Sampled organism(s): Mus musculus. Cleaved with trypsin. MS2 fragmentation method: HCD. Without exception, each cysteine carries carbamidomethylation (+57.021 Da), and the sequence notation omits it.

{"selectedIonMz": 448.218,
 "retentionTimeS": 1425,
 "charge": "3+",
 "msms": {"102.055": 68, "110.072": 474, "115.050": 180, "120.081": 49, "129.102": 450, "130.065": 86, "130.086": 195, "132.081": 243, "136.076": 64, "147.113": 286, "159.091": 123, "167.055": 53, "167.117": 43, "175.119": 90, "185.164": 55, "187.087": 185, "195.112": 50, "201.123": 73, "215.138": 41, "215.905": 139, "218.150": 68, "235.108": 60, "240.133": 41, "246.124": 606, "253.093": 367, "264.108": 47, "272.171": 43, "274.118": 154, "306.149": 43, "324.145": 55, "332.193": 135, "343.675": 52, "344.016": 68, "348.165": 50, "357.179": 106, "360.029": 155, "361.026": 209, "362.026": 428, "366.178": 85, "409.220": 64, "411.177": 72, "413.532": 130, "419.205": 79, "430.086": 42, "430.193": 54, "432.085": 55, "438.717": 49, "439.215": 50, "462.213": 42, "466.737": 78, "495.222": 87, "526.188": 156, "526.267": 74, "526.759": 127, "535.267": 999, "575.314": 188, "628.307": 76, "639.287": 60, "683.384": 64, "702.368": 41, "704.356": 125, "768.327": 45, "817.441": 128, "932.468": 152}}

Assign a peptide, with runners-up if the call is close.
SWHDIEKDNAK (prob. 99%)

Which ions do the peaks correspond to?
147.113 [y1], 218.150 [y2], 332.193 [y3], 575.314 [y5], 704.356 [y6], 817.441 [y7], 409.220 [y7^2], 932.468 [y8], 466.737 [y8^2], 535.267 [y9^2], 357.179 [y9^3], 628.307 [y10^2], 419.205 [y10^3], 274.118 [b2], 411.177 [b3], 639.287 [b5], 768.327 [b6], 129.102 [y1-H2O], 130.086 [y1-NH3], 201.123 [y2-NH3], 430.193 [y4-NH3], 343.675 [y6-H2O^2], 526.267 [y9-H2O^2], 526.759 [y9-NH3^2], 246.124 [a2], 253.093 [internal-HD], 324.145 [internal-WH], 366.178 [internal-HDI], 495.222 [internal-HDIE], 102.055 [immonium E], 110.072 [immonium H], 159.091 [immonium W]